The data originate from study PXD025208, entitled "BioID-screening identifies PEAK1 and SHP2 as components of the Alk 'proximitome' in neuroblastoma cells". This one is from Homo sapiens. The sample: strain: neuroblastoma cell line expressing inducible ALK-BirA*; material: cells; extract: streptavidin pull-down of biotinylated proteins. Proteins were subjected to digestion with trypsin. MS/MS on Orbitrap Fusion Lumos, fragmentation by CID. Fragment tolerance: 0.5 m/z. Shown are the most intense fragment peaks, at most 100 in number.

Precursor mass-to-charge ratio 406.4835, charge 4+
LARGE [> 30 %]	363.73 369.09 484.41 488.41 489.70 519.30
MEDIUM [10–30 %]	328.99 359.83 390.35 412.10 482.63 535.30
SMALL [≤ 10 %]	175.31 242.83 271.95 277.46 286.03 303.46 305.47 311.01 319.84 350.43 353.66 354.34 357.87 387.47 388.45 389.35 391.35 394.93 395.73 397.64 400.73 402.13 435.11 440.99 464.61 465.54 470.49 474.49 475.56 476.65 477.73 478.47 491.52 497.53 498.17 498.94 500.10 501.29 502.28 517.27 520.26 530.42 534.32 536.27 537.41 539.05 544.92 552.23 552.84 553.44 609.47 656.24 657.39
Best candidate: [TMTpro]-TEK[TMTpro]HESQR, probability 99%
Calculated mass: 1621.9033 Da
Precursor error: +1.0 ppm
Matched intensity: 59%
Backbone bonds with an ion: 5 of 7
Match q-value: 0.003
Neutral mass: 1621.905 Da
Residues whose order the peaks leave open: T1-E2, S6-Q7
Fragment ions:
175.31  y1
328.99  y5 2+
363.73  y6 3+
369.09  b4 3+
390.35  y3
391.35  y3 iso1
412.10  b5 3+
484.41  b3 2+
519.30  y4
520.26  y4 iso1
535.30  b2
536.27  b2 iso1
544.92  y6 2+
552.84  b4 2+
656.24  y5
657.39  y5 iso1